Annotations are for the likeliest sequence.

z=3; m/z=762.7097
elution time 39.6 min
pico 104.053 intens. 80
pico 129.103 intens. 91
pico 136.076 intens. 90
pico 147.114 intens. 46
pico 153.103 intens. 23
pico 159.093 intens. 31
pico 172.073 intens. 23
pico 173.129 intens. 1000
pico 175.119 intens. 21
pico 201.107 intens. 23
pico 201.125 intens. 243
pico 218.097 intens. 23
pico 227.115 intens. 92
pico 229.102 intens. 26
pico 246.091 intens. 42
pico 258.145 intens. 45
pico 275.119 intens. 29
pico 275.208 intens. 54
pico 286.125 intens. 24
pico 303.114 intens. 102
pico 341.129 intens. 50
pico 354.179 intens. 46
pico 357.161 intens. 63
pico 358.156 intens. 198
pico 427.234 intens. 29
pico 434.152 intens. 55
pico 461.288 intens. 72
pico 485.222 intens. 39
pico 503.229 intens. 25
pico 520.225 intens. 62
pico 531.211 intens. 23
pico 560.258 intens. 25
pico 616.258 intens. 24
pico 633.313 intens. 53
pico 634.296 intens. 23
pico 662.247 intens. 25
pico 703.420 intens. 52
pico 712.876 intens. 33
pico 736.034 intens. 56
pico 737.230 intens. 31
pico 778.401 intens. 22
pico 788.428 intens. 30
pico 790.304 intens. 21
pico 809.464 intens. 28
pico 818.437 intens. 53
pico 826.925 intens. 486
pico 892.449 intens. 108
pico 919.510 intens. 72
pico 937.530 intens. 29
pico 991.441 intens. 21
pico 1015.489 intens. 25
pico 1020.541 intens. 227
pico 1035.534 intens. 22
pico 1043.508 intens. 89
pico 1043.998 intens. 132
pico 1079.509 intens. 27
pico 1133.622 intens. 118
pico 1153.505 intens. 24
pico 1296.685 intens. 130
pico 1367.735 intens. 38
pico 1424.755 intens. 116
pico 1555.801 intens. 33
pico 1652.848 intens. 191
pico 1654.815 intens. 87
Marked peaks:
- y1, 147.114
- y2, 275.208
- y3, 461.288
- y5, 703.420
- y6, 818.437
- y8, 1020.541
- y9, 1133.622
- y10, 1296.685
- y11, 1367.735
- y12, 1424.755
- y12^2, 712.876
- y19^2, 1043.508
- b2, 201.125
- b3, 258.145
- b12, 1153.505
- y1-H2O, 129.103
- b5-H2O, 354.179
- a2, 173.129
- GGG internal, 172.073
- M immonium, 104.053
- Y immonium, 136.076
- W immonium, 159.093
Top hit: SLGGGM[+15.9949]M[+15.9949]PVGAYITTDEIWKK (confidence 0.70); or SLGGGMM[+15.9949]P[+15.9949]VGAYITTDEIWKK (confidence 0.15)
From protein: Putrescine aminotransferase (SAMN02745219_02967, A0A1M6KTR8) | Residues: 278-298 | Measured neutral mass: 2285.107 Da

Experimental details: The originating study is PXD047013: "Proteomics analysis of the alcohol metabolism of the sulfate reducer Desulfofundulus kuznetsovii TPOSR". The sample originates from Desulfofundulus sp. TPOSR. The digesting enzyme was trypsin. The mass spectrometer used was Orbitrap Exploris 480, with HCD as the fragmentation method.